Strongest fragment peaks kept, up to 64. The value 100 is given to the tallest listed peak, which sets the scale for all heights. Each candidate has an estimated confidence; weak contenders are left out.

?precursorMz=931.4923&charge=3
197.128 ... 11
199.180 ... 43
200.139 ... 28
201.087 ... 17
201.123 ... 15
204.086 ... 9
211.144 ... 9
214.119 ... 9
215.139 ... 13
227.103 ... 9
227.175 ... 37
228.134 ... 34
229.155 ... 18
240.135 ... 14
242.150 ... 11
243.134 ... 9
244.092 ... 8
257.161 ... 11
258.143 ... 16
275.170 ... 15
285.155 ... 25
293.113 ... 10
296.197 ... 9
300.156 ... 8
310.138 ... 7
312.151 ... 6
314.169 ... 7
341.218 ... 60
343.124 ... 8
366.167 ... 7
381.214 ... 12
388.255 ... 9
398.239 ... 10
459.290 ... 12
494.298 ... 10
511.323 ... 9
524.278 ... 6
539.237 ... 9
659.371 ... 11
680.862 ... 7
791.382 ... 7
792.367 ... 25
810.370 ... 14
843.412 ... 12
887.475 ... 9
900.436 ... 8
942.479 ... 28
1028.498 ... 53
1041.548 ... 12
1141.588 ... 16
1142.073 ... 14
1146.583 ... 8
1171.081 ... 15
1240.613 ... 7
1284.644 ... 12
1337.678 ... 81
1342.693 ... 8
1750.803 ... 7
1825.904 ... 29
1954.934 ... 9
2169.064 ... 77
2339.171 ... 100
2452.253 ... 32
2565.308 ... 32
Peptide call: LLNLGLITESQAH[+57.0215]TLEDEVAEALQK
Match confidence: about even, 45%
Runners-up: LLNLGLITESQAHTLED[+57.0215]EVAEALQK, less likely, 15%; LLNLGLITESQAHTLE[+57.0215]DEVAEALQK, less likely, 10%
The fragments leave the site open.
Ions assigned, taking the likeliest candidate: 2339.171: y21+, 2169.064: y19+, 341.218: b3+, 1028.498: y18++, 199.180: a2+, 227.175: b2+, 228.134: int. LN, 2452.253: y22+, 1825.904: y16+, 200.139: int. LN-CO, 285.155: int. NLG, 201.087: int. AE, 258.143: y2-NH3+, 1141.588: y20++, 275.170: y2+, 215.139: int. IT, 459.290: y4+, 659.371: y6+, 197.128: int. IT-H2O, 257.161: y2-H2O+, 242.150: int. LQ, 494.298: b5-NH3+, 398.239: int. LNLG, 388.255: y3+, 243.134: int. LE, 1954.934: y17+, 511.323: b5+, 887.475: y8+, 300.156: int. EVA, 314.169: int. EAL

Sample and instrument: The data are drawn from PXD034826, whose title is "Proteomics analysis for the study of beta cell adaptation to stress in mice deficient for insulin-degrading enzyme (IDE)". Source species: Mus musculus. Sample conditions: strain: NOD; material: pancreatic islets. The protein sample was treated with trypsin for digestion. Instrument for these spectra: timsTOF. Where isotope peaks gave a fragment's charge, it was converted to its singly charged m/z.